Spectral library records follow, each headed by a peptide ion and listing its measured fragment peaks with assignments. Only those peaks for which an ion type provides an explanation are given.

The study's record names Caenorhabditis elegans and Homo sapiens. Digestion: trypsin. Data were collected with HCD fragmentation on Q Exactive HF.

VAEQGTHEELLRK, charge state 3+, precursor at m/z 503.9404
110.072 <77%> imm(H)
129.102 <62%> y1-H2O
130.087 <33%> y1-NH3
143.118 <100%> a2
147.113 <63%> y1
171.113 <75%> b2
173.092 <24%> internal AE-CO
186.087 <7%> internal QG
201.087 <22%> internal AE
215.140 <20%> internal EL-CO
240.098 <19%> internal EQ-H2O
243.135 <8%> internal EL
258.109 <8%> internal EQ
267.108 <7%> internal HE
286.185 <7%> y2-NH3
303.213 <10%> y2
416.300 <7%> y3
462.768 <37%> y7(2+)
513.290 <9%> y8(2+)
529.381 <12%> y4
541.802 <28%> y9(2+)
596.826 <26%> y10-H2O(2+)
597.312 <78%> y10-NH3(2+)
605.834 <14%> y10(2+)
658.426 <21%> y5
661.347 <45%> y11-H2O(2+)
670.353 <37%> y11(2+)
696.862 <9%> y12-H2O(2+)
697.366 <15%> y12-NH3(2+)
705.870 <63%> y12(2+)
787.469 <35%> y6
924.525 <25%> y7
1025.575 <6%> y8
1082.598 <24%> y9
Estimated probability: 99%

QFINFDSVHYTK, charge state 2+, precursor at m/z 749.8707
110.072 <100%> imm(H)
120.081 <69%> imm(F)
129.102 <81%> y1-H2O
130.087 <48%> y1-NH3
136.076 <92%> imm(Y)
147.113 <94%> y1
248.139 <58%> a2
248.162 <11%> y2
258.123 <17%> b2-H2O
276.134 <33%> b2
377.147 <12%> internal NFD
411.225 <18%> y3
490.231 <42%> y8-NH3(2+)
535.753 <13%> b9-H2O(2+)
548.283 <28%> y4
603.303 <11%> y10-H2O(2+)
734.386 <12%> y6
849.417 <17%> y7
996.479 <17%> y8
1110.524 <24%> y9
1223.595 <16%> y10
Estimated probability: 99%